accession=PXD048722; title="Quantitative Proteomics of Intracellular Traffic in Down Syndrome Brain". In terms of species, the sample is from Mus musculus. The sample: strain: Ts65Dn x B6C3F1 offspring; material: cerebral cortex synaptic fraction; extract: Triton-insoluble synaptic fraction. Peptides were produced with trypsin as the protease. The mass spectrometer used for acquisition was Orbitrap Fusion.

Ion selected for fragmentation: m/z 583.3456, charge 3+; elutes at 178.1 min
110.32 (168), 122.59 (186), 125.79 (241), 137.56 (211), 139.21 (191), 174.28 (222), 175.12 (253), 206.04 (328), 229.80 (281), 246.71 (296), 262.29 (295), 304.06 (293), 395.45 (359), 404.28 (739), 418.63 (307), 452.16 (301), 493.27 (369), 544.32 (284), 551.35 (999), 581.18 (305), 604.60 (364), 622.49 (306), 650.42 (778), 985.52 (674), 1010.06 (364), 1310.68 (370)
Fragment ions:
y1 +R: 175.12
y4 +QIQ: 544.32
y8: 985.52
y8++: 493.27
b1 +[TMTpro]-V: 404.28
b2 +F: 551.35
b3 +V: 650.42
Top hit: [TMTpro]-VFVLPCIQQIQR
Chance of being right: 0.99
Modified residues: a TMTpro tag on the N-terminus; Calculated mass: 1747.0139 Da; Cleavages seen: 6 of 11; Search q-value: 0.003; Observed mass: 1747.015 Da; Order not shown by the fragments: P5-Q8, Q9-Q11